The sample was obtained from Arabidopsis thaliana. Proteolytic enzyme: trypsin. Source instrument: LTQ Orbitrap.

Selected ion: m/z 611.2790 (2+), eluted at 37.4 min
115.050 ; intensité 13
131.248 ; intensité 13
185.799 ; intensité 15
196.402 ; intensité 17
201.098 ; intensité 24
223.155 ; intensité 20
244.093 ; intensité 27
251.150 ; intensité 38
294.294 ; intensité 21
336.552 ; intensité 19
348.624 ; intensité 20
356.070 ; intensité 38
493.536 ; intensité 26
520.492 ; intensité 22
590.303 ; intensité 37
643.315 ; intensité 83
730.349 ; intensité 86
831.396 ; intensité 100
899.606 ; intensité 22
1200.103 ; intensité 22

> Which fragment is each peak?
b2 at 115.050, b3 at 244.093, y5 at 643.315, y6 at 730.349, y7 at 831.396

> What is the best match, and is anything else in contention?
#1 GGEFTSPNQER, probability 99%

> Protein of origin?
(thale cress) hypothetical protein (AT9943_LOCUS21802, A0A7G2FJ54), residues 141 to 151; it is shared, with other genes numbering 5.

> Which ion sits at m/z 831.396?
The annotation at m/z 831.396 is y7, which stands for the last 7 residues (TSPNQER), charge 1+.